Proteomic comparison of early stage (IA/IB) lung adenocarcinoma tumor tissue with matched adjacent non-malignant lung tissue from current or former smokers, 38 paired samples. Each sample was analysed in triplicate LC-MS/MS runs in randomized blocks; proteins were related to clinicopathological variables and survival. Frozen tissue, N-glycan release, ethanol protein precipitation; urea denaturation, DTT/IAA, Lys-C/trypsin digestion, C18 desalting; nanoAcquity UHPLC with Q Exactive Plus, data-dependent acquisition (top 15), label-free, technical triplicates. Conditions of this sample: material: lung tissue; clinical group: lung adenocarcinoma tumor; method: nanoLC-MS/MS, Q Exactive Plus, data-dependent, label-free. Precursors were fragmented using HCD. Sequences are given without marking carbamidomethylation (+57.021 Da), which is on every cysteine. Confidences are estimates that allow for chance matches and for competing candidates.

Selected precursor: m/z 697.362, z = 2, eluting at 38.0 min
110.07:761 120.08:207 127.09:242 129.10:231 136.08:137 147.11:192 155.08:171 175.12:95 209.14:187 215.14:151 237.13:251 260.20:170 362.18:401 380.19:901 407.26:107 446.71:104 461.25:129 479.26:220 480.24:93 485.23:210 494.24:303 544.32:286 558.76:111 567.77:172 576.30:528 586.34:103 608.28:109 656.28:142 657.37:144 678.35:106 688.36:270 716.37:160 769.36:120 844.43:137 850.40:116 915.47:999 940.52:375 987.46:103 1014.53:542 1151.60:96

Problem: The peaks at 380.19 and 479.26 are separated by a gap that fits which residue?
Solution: Peak-to-peak difference 99.07; matches valine (V), residue mass 99.07.

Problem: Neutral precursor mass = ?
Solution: 1392.709 Da [(m/z − 1.00728) × 2].

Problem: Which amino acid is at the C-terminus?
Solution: The residue is lysine (K).

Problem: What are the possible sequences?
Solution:
1) ELHVAQGDHFIK: very high

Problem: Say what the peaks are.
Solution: 915.47 y8, 380.19 b3, 110.07 imm(H), 1014.53 y9, 576.30 y10++, 362.18 b3-H2O, 494.24 b9++, 544.32 y4, 688.36 precursor-H2O++, 237.13 int HV, 129.10 y1-H2O, 479.26 b4, 485.23 b9-H2O++, 120.08 imm(F), 147.11 y1, 209.14 int HV-CO, 567.77 b10++, 260.20 y2, 716.37 y6, 215.14 a2, 844.43 y7, 461.25 b4-H2O, 850.40 b8, 558.76 b10-H2O++, 407.26 y3, 987.46 b9, 1151.60 y10

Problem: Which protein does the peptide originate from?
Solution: Thioredoxin domain-containing protein 5 (TXNDC5, Q8NBS9), residues 200 to 211.

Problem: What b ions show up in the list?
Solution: b3, b4, b8, b9 and b10.

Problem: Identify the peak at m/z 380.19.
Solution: m/z 380.19, ion b3, the first 3 residues (ELH), charge 1+.

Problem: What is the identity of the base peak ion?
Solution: m/z 915.47 is due to y8, that is, the last 8 residues (AQGDHFIK), charge 1+.